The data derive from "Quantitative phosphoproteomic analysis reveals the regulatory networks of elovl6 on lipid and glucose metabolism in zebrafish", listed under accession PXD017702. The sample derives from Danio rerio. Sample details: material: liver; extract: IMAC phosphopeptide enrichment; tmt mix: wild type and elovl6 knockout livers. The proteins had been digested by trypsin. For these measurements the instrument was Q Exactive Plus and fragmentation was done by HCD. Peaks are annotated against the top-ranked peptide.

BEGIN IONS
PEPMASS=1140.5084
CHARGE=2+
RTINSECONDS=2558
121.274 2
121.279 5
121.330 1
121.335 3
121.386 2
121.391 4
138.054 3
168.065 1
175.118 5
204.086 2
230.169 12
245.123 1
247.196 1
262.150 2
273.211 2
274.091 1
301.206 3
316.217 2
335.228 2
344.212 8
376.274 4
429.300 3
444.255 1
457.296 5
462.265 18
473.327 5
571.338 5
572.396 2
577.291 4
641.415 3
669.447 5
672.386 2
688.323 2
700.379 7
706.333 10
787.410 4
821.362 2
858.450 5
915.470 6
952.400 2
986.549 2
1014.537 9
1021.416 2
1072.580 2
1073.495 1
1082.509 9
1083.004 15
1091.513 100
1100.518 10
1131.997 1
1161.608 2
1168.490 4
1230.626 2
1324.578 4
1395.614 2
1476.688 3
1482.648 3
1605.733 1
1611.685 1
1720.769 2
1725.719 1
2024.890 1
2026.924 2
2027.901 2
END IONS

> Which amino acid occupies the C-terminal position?
R (arginine).

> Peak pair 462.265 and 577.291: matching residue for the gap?
The two peaks differ by 115.026; this matches aspartate (D), residue mass 115.027.

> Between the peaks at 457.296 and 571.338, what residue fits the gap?
Gap: 114.042 | Match: asparagine (N) | Residue mass: 114.043

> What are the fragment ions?
175.118 y1; 230.169 tag ion; 245.123 y2-NH3; 262.150 y2; 316.217 a1; 344.212 b1; 429.300 a2; 444.255 y4-H2O; 457.296 b2; 462.265 y4; 571.338 b3; 577.291 y5; 672.386 a4; 688.323 y6-H2O; 700.379 b4; 706.333 y6; 787.410 b5; 821.362 y7; 858.450 b6; 915.470 b7; 952.400 y8; 986.549 a8; 1014.537 b8; 1021.416 y9-H3PO4; 1091.513 precursor-H3PO4^2; 1131.997 precursor-NH3^2; 1161.608 b9; 1168.490 y10-H3PO4; 1230.626 b10-H3PO4; 1324.578 y12-H3PO4; 1395.614 y13-H3PO4; 1476.688 b12-H3PO4; 1482.648 y14-H3PO4; 1605.733 b13-H3PO4; 1611.685 y15-H3PO4; 1720.769 b14-H3PO4; 1725.719 y16-H3PO4

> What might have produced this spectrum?
[+229.1629]-NLNESAGVFS[+79.9663]MDEDSLSR 0.99

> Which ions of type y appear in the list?
y1, y2, y4, y5, y6, y7 and y8.